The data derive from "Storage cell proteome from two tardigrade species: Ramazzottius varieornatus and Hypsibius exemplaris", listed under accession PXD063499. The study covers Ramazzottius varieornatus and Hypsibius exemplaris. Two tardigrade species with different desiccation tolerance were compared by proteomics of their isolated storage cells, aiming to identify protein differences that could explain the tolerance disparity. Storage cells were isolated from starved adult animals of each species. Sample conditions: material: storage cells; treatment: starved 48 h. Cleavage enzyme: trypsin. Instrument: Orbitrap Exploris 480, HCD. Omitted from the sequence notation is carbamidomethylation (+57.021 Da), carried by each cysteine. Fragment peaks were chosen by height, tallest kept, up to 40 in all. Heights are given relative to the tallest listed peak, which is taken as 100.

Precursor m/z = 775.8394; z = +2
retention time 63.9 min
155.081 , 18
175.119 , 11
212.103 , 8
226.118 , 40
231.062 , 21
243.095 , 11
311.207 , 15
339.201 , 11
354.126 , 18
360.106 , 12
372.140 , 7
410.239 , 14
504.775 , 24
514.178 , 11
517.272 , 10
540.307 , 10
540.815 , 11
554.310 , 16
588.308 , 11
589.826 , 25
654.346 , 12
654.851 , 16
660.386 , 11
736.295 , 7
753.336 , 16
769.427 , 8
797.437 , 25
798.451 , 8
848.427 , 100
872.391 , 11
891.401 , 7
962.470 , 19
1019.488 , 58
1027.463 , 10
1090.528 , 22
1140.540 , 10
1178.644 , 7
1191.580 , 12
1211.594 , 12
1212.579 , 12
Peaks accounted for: y1 +R (175.119); y4 +NLD (517.272); y5 +A (588.308); y7 +PY (848.427); y8 +N (962.470); y9 +G (1019.488); y10 +A (1090.528); y11 +T (1191.580); b2 +DD (231.062); b3 +E (360.106); b5-H2O (514.178); int(NP) (212.103)
Assignment: DDETAGNPYANLDR
Assignment confidence: 0.99
Mods: none
Molecular formula: C63H95N19O27
Monoisotopic mass: 1549.6645 Da
Error: -0.1 ppm
Intensity explained: 43%
Backbone bonds with an ion: 9 of 13
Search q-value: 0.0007
Protein match: Coatomer subunit gamma (RvY_01622-1, A0A1D1URN3)
Protein positions: 12-25
Organism: Ramazzottius varieornatus
Residues the ladder does not order: P8-Y9, N11-D13